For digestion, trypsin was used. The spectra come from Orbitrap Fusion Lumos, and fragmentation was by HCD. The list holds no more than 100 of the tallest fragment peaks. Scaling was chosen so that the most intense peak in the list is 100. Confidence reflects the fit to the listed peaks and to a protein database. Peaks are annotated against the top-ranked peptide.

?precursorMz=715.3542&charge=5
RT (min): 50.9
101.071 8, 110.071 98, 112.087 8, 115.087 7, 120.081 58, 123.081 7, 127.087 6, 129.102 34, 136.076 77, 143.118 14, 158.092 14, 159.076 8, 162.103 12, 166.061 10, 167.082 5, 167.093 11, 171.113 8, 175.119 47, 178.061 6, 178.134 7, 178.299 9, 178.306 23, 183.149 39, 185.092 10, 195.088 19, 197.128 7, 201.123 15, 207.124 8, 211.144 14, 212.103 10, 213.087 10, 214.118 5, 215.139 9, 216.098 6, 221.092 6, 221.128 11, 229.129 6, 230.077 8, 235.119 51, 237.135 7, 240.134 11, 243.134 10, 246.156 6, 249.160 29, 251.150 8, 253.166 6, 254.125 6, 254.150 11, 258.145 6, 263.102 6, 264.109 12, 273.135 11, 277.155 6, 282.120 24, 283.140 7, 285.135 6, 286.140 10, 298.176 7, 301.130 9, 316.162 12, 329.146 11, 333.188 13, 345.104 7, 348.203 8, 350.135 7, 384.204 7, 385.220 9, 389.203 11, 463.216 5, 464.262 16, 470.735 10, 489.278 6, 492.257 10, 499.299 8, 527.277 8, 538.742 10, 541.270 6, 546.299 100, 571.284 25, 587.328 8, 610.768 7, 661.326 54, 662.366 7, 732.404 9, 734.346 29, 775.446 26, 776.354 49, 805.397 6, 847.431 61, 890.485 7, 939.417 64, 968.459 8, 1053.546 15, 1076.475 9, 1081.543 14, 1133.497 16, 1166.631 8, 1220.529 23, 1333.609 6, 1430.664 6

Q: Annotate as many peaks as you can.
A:
175.12,y(1) +R
246.16,y(2) +A
333.19,y(3) +S
489.28,y(5) +GV
546.30,y(6) +G
661.33,y(7) +D
776.35,y(8) +D
939.42,y(9) +Y
1076.48,y(10) +H
538.74,y(10)++
1133.50,y(11) +G
1220.53,y(12) +S
610.77,y(12)++
1333.61,y(13) +L
1430.66,y(14) +P
277.16,b(2) +IY
463.22,b(4) +GE
732.40,b(6) +IR
847.43,b(7) +D
1081.54,b(9) +PH
541.27,b(9)++
158.09,y(1)-NH3
229.13,y(2)-NH3
316.16,b(3)-H2O
249.16,a(2)
1053.55,a(9)
159.08,int. SA
167.09,int. GH-CO
183.15,int. PL-CO
185.09,int. DP-CO
195.09,int. GH
201.12,int. LS
207.12,int. PH-CO
211.14,int. PL
213.09,int. DP
214.12,int. GGV
215.14,int. EI-CO
216.10,int. SQ
221.09,int. YG
230.08,int. DGG
235.12,int. PH
240.13,int. KE-H2O
243.13,int. EI
251.15,int. HL
258.15,int. KE
263.10,int. FD
264.11,int. SGH-H2O
273.14,int. HY-CO
282.12,int. SGH
298.18,int. PLS
301.13,int. HY
329.15,int. DGGV
345.10,int. DDGG
348.20,int. PHL
350.14,int. YGE
385.22,int. IRD
492.26,int. PLSGH
101.07,immonium Q
110.07,immonium H
112.09,immonium R-NH3
120.08,immonium F
136.08,immonium Y

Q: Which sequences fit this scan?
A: IYGEIRDPHLKELSQTFDPLSGHYDDGGVSAR
Estimated probability: 99%

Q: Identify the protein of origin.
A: Tyrosinase copper-binding domain-containing protein (O3P69_015072, A0AAW0T4A0), residues 45 to 76.

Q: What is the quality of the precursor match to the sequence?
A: Error +0.4 ppm vs. calculated m/z 715.3539.

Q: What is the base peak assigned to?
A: The identity of the m/z 546.299 peak is y(6): the last 6 residues (GGVSAR), charge 1+.